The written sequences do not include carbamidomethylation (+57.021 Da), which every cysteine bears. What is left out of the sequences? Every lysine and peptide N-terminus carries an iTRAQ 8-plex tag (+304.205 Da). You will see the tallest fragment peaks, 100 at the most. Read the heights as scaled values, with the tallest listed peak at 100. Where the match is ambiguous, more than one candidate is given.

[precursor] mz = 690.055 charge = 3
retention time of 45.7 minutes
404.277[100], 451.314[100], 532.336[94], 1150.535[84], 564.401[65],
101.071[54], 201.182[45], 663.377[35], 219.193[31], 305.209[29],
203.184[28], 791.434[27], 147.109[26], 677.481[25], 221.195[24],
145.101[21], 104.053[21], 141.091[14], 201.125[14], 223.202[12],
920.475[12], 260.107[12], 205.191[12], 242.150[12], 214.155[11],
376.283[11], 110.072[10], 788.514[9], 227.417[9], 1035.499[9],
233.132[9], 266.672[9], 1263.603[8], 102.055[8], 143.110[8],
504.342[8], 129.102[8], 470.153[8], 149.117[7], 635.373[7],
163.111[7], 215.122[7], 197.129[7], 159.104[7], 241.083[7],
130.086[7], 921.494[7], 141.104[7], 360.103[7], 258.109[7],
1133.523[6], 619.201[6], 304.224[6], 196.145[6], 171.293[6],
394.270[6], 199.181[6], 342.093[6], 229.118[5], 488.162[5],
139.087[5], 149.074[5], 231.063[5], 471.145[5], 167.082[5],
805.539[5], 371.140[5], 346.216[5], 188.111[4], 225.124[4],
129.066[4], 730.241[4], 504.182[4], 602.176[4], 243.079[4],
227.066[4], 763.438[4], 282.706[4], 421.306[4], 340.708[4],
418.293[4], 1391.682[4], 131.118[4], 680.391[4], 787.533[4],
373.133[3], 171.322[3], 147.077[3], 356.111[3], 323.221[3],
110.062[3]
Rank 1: VQMQEDDIQLLK
How sure: 99%
Other contenders: nothing close
Modified residues: only the fixed ones
Molecular formula: C76[13C]14H154N22[15N]2O28S
Calculated mass: 2067.1496 Da
Matched intensity: 61%
Measured neutral mass: 2067.143 Da
Stretches of unproven order: none
Assigned peaks: 451.314 is y1; 564.401 is y2; 282.706 is y2(2+); 677.481 is y3; 805.539 is y4; 404.277 is b1; 532.336 is b2; 663.377 is b3; 791.434 is b4; 920.475 is b5; 1035.499 is b6; 1150.535 is b7; 1263.603 is b8; 1391.682 is b9; 787.533 is y4-18; 788.514 is y4-17; 376.283 is a1; 504.342 is a2; 635.373 is a3; 763.438 is a4; 214.155 is IQ-28 internal; 229.118 is DI internal; 242.150 is IQ internal; 260.107 is QM internal; 342.093 is EDD-18 internal; 360.103 is EDD internal; 373.133 is QED internal; 488.162 is QEDD internal; 101.071 is immonium Q; 102.055 is immonium E; 104.053 is immonium M; 305.209 is tag ion

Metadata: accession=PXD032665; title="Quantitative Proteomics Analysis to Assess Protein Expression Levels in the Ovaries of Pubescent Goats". Sample organism: Capra hircus. Experimental condition: strain: Anhui white goat; material: ovary; itraq mix: prepubertal and pubertal ovaries. Peptides were produced with trypsin as the protease. Recorded on Q Exactive HF.